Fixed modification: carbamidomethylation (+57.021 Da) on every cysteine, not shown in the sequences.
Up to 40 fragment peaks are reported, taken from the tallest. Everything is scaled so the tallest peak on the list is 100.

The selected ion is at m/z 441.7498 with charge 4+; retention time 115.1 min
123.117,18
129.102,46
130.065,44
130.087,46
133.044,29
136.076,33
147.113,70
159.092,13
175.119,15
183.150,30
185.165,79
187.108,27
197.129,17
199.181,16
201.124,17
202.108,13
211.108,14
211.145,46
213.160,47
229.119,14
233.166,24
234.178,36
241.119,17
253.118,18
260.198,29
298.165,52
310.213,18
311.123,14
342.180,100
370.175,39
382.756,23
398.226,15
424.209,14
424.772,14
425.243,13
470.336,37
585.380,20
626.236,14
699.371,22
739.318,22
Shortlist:
* LVETLCAEHQIPLIK - probable
Modifications: only the fixed ones | Elemental formula: C79H134N20O23S | Theoretical neutral mass: 1762.9651 Da | Precursor error: +2.8 ppm | From protein: Small ribosomal subunit protein eS12 (rps-12, P49196) | Protein positions: 72-86 | Organism: Caenorhabditis elegans | Measured neutral mass: 1762.970 Da | Stretches of unproven order: L1-V2, E3-E8, H9-I11, P12-L13
Labelled peaks:
129.102,y1-18
130.087,y1-17
133.044,imm(C(cam))
147.113,y1
185.165,a2
213.160,b2
260.198,y2
424.772,y7^2
425.243,b4-18
470.336,y4

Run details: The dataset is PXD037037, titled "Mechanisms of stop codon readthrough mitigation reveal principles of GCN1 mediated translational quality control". Species listed for the study: Caenorhabditis elegans and Homo sapiens. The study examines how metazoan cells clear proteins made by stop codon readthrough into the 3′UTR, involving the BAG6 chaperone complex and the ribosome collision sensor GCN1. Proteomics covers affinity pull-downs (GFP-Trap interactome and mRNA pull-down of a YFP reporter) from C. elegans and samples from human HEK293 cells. Digested with trypsin. The peptide ions were fragmented by HCD; the mass spectrometer was Q Exactive HF.